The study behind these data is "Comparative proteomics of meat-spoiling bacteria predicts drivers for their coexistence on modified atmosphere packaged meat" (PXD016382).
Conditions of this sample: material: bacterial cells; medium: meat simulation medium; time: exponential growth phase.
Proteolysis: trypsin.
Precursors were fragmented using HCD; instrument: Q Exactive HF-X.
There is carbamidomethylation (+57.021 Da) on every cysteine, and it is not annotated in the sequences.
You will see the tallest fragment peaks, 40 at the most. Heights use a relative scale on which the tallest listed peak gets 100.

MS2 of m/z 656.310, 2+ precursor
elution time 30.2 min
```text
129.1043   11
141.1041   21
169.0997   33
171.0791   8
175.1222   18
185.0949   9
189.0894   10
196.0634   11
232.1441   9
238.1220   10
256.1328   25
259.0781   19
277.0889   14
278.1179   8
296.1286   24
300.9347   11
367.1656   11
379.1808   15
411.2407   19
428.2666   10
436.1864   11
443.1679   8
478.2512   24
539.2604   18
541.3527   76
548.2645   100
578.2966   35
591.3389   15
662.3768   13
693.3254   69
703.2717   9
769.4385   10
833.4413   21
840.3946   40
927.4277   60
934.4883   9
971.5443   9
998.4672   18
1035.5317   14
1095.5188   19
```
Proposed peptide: EM[+15.9949]TTGNAIVM[+15.9949]GR
Reliability: 90%
Competing matches: -
Molecular formula: C51H90N16O20S2 | Calculated monoisotopic mass: 1310.5959 Da | Explained intensity: 23% | Backbone bonds with an ion: 9 of 11 | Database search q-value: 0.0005 | Protein match: Dihydrofolate reductase (RAK27_17775, A0AAW9JY69) | Position in protein: 33-44 | Taxon: Carnobacterium maltaromaticum | Precursor neutral mass: 1310.605 Da | Order not shown by the fragments: E1-M2, G5-N6
Explained peaks: y1 (175.12) | y2 (232.14) | y3 (379.18) | y4 (478.25) | y5 (591.34) | y6 (662.38) | y8 (833.44) | y9 (934.49) | y10 (1035.53) | b2 (277.09) | y8-CH4SO (769.44) | y10-CH4SO (971.54) | b2-H2O (259.08) | b7-H2O (703.27)